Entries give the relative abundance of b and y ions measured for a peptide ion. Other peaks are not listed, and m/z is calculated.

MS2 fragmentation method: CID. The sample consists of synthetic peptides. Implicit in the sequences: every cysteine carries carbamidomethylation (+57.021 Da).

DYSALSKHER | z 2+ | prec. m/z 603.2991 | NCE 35
175.119 7 y1
279.098 16 b2
304.162 15 y2
328.677 8 y5 2+
366.130 8 b3
385.219 8 y6 2+
420.738 20 y7 2+
437.167 11 b4
441.220 69 y3
464.254 82 y8 2+
516.243 5 b9 2+
545.786 100 y9 2+
550.251 61 b5
569.315 33 y4
637.283 11 b6
656.347 97 y5
765.378 5 b7
769.432 51 y6
840.469 23 y7
902.437 2 b8
927.501 31 y8
1031.479 20 b9

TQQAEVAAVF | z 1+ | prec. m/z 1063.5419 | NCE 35
558.252 3 b5
657.320 5 b6
728.357 5 b7
799.394 22 b8
898.463 100 b9

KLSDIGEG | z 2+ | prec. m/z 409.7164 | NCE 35
205.082 4 y2
242.186 7 b2
262.103 16 y3
307.679 4 b6 2+
329.218 6 b3
372.200 100 b7 2+
375.187 8 y4
444.245 12 b4
490.214 5 y5
557.329 53 b5
577.246 7 y6
614.351 21 b6
743.393 35 b7

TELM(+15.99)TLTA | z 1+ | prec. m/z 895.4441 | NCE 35
344.182 1 b3
491.217 6 b4
552.270 3 y5
592.265 8 b5
665.354 8 y6
705.349 100 b6
794.396 3 y7
806.396 51 b7

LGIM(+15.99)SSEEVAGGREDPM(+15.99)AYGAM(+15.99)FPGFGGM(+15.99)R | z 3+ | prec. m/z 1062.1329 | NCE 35
369.174 2 y7 2+
379.176 2 y3
431.232 7 b4
436.197 11 y4
442.708 4 y8 2+
516.226 4 y9 2+
518.264 3 b5
551.744 4 y10 2+
580.255 6 y11 2+
583.266 6 y5
605.296 4 b6
640.287 11 y6
652.319 3 b13 2+
661.786 8 y12 2+
697.305 7 y13 2+
716.840 7 b14 2+
734.339 10 b7
737.340 64 y7
770.823 7 y14 2+
774.354 25 b15 2+
819.349 92 y15 2+
863.382 18 b8
876.863 11 y16 2+
884.408 55 y8
896.398 16 b17 2+
931.917 31 b18 2+
941.384 10 y17 2+
962.450 35 b9
1013.448 66 b19 2+
1019.434 30 y18 2+
1031.444 61 y9
1033.487 45 b10
1041.959 100 b20 2+
1047.945 29 y19 2+
1076.456 39 y20 2+
1077.478 26 b21 2+
1090.509 10 b11
1102.481 15 y10
1111.974 78 y21 2+
1147.530 8 b12
1150.995 21 b22 2+
1159.502 75 y11
1161.509 64 y22 2+
1224.529 42 b23 2+
1226.030 52 y23 2+
1273.056 10 b24 2+
1290.551 25 y24 2+
1301.567 7 b25 2+
1303.631 15 b13
1322.566 29 y12
1334.067 26 y25 2+
1375.101 12 b26 2+
1377.583 47 y26 2+
1393.603 15 y13
1403.611 9 b27 2+
1432.122 4 b28 2+
1432.674 13 b14
1451.101 11 y27 2+
1505.640 11 b29 2+
1507.643 3 y28 2+
1536.154 2 y29 2+
1540.638 3 y14
1547.701 45 b15
1637.691 26 y15
1791.789 2 b17

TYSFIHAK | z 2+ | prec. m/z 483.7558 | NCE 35
218.150 3 y2
265.118 22 b2
352.150 7 b3
355.209 6 y3
433.232 7 y7 2+
468.293 7 y4
615.361 12 y5
702.393 100 y6
749.362 3 b6
820.399 3 b7
865.457 2 y7